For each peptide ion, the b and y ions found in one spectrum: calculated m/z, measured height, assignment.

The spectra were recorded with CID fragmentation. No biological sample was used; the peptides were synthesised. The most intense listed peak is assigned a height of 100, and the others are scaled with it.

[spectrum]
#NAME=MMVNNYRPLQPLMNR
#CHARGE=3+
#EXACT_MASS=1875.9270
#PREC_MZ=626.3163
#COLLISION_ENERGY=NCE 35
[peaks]
m/z 807.930 I 100 = y13++
m/z 758.396 I 56 = y12++
m/z 758.398 I 56 = y6
m/z 873.451 I 19 = y14++
m/z 644.353 I 18 = y10++
m/z 562.821 I 10 = y9++
m/z 630.339 I 9 = y5
m/z 701.375 I 9 = y11++
m/z 263.088 I 8 = b2
m/z 590.242 I 5 = b5
m/z 362.157 I 4 = b3
m/z 315.673 I 4 = y5++
m/z 968.535 I 3 = y8
m/z 560.276 I 3 = b9++
m/z 484.771 I 3 = y8++
m/z 909.407 I 3 = b7
m/z 533.286 I 3 = y4
m/z 455.207 I 2 = b7++
m/z 753.306 I 2 = b6
m/z 476.200 I 2 = b4
m/z 420.202 I 2 = y3
m/z 1247.602 I 1 = b10
m/z 672.831 I 1 = b11++
m/z 1119.544 I 1 = b9
m/z 729.373 I 1 = b12++
m/z 503.733 I 1 = b8++
m/z 289.162 I 1 = y2
m/z 851.915 I 1 = b14++
m/z 871.482 I 1 = y7
m/z 379.703 I 1 = y6++
m/z 1006.460 I 1 = b8
m/z 267.147 I 1 = y4++
m/z 436.245 I 1 = y7++
m/z 210.605 I 1 = y3++
m/z 1124.636 I 1 = y9
m/z 175.119 I 1 = y1
m/z 1287.699 I 1 = y10

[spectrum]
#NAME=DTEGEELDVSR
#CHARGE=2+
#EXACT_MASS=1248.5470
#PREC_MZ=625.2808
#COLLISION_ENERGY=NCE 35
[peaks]
m/z 904.437 I 100 = y8
m/z 718.373 I 86 = y6
m/z 476.246 I 81 = y4
m/z 517.243 I 61 = y9++
m/z 589.330 I 56 = y5
m/z 774.315 I 45 = b7
m/z 988.411 I 44 = b9
m/z 262.151 I 42 = y2
m/z 532.189 I 34 = b5
m/z 1033.480 I 32 = y9
m/z 361.219 I 26 = y3
m/z 661.231 I 24 = b6
m/z 847.416 I 22 = y7
m/z 889.342 I 20 = b8
m/z 567.767 I 11 = y10++
m/z 1075.443 I 11 = b10
m/z 346.124 I 9 = b3
m/z 217.082 I 8 = b2
m/z 403.146 I 6 = b4
m/z 424.211 I 1 = y7++
m/z 359.690 I 1 = y6++
m/z 175.119 I 1 = y1
m/z 1134.527 I 1 = y10
m/z 295.169 I 1 = y5++

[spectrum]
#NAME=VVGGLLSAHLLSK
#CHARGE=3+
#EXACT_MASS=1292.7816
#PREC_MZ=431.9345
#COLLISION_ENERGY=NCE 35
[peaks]
m/z 548.330 I 100 = y11++
m/z 597.864 I 15 = y12++
m/z 199.144 I 12 = b2
m/z 539.355 I 3 = b6
m/z 519.819 I 3 = y10++
m/z 378.224 I 2 = y7++
m/z 755.441 I 2 = y7
m/z 417.745 I 1 = b9++
m/z 491.308 I 1 = y9++
m/z 234.145 I 1 = y2
m/z 668.409 I 1 = y6
m/z 347.229 I 1 = y3
m/z 313.187 I 1 = b4
m/z 256.166 I 1 = b3
m/z 147.113 I 1 = y1
m/z 334.708 I 1 = y6++
m/z 299.190 I 1 = y5++
m/z 460.313 I 1 = y4
m/z 530.829 I 1 = b11++
m/z 426.271 I 1 = b5
m/z 574.345 I 1 = b12++
m/z 868.525 I 1 = y8
m/z 474.287 I 1 = b10++
m/z 626.387 I 1 = b7
m/z 434.766 I 1 = y8++
m/z 697.424 I 1 = b8
m/z 174.118 I 1 = y3++
m/z 947.567 I 1 = b10
m/z 834.483 I 1 = b9
m/z 1038.631 I 1 = y10

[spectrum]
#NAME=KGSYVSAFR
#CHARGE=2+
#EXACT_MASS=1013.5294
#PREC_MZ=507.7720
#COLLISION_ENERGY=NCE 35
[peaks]
m/z 886.442 I 100 = y8
m/z 480.257 I 33 = y4
m/z 579.325 I 25 = y5
m/z 829.420 I 25 = y7
m/z 742.388 I 14 = y6
m/z 840.425 I 8 = b8
m/z 535.287 I 6 = b5
m/z 393.224 I 6 = y3
m/z 186.124 I 5 = b2
m/z 436.219 I 5 = b4
m/z 175.119 I 4 = y1
m/z 693.357 I 3 = b7
m/z 322.187 I 2 = y2
m/z 290.166 I 2 = y5++
m/z 622.320 I 1 = b6
m/z 273.156 I 1 = b3
m/z 371.698 I 1 = y6++
m/z 240.632 I 1 = y4++
m/z 347.182 I 1 = b7++
m/z 311.663 I 1 = b6++
m/z 415.214 I 1 = y7++

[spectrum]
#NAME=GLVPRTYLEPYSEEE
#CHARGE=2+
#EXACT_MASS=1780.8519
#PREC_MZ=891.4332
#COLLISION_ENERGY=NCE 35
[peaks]
m/z 1029.573 I 100 = b9
m/z 753.294 I 86 = y6
m/z 753.385 I 86 = b13++
m/z 756.846 I 69 = y12++
m/z 817.907 I 34 = b14++
m/z 882.336 I 20 = y7
m/z 900.530 I 18 = b8
m/z 1512.685 I 14 = y12
m/z 1289.689 I 12 = b11
m/z 806.380 I 11 = y13++
m/z 1505.763 I 9 = b13
m/z 1376.721 I 5 = b12
m/z 787.446 I 5 = b7
m/z 1126.625 I 4 = b10
m/z 493.178 I 4 = y4
m/z 995.420 I 4 = y8
m/z 1158.484 I 3 = y9
m/z 862.923 I 3 = y14++
m/z 656.241 I 2 = y5
m/z 624.383 I 2 = b6
m/z 270.181 I 2 = b3
m/z 1259.531 I 2 = y10
m/z 563.816 I 1 = b10++
m/z 688.864 I 1 = b12++
m/z 645.348 I 1 = b11++
m/z 523.335 I 1 = b5
m/z 277.103 I 1 = y2
m/z 515.290 I 1 = b9++
m/z 406.146 I 1 = y3
m/z 1415.633 I 1 = y11
m/z 394.227 I 1 = b7++
m/z 1611.754 I 1 = y13

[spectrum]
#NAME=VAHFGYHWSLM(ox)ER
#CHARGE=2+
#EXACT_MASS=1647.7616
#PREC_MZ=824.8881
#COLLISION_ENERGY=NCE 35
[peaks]
m/z 739.835 I 100 = y11++
m/z 1194.536 I 51 = y9
m/z 974.451 I 39 = y7
m/z 1341.604 I 31 = y10
m/z 675.325 I 27 = b6
m/z 837.392 I 24 = y6
m/z 812.384 I 22 = b7
m/z 998.463 I 21 = b8
m/z 775.354 I 21 = y12++
m/z 651.313 I 20 = y5
m/z 671.306 I 18 = y10++
m/z 308.172 I 16 = b3
m/z 1137.515 I 16 = y8
m/z 455.240 I 9 = b4
m/z 1474.657 I 8 = b12
m/z 564.281 I 7 = y4
m/z 512.262 I 6 = b5
m/z 1085.495 I 5 = b9
m/z 1198.579 I 4 = b10
m/z 451.197 I 3 = y3
m/z 1345.615 I 3 = b11
m/z 673.311 I 2 = b11++
m/z 597.772 I 2 = y9++
m/z 304.162 I 2 = y2
m/z 569.261 I 1 = y8++
m/z 543.251 I 1 = b9++
m/z 487.729 I 1 = y7++
m/z 599.793 I 1 = b10++
m/z 1478.663 I 1 = y11
m/z 338.166 I 1 = b6++
m/z 419.200 I 1 = y6++
m/z 406.696 I 1 = b7++
m/z 1549.700 I 1 = y12

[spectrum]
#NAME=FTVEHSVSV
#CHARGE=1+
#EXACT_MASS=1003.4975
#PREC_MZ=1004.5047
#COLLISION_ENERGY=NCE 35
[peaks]
m/z 800.394 I 100 = b7
m/z 887.426 I 54 = b8
m/z 701.325 I 48 = b6
m/z 614.293 I 40 = b5
m/z 528.278 I 22 = y5
m/z 657.320 I 10 = y6
m/z 756.389 I 7 = y7
m/z 477.234 I 3 = b4
m/z 857.436 I 2 = y8
m/z 348.192 I 1 = b3
m/z 391.219 I 1 = y4
m/z 304.187 I 1 = y3

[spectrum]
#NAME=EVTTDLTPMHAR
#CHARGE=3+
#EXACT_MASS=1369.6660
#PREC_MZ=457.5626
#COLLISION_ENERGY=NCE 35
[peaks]
m/z 413.224 I 100 = y7++
m/z 521.261 I 89 = y9++
m/z 571.785 I 88 = y10++
m/z 306.158 I 76 = y5++
m/z 356.682 I 75 = y6++
m/z 470.737 I 63 = y8++
m/z 431.214 I 11 = b4
m/z 383.215 I 8 = y3
m/z 611.308 I 6 = y5
m/z 229.118 I 5 = b2
m/z 563.266 I 5 = b10++
m/z 175.119 I 3 = y1
m/z 546.241 I 2 = b5
m/z 330.166 I 2 = b3
m/z 514.255 I 2 = y4
m/z 246.156 I 1 = y2
m/z 712.356 I 1 = y6
m/z 621.319 I 1 = y11++
m/z 760.372 I 1 = b7
m/z 659.325 I 1 = b6
m/z 257.631 I 1 = y4++
m/z 192.111 I 1 = y3++
m/z 857.425 I 1 = b8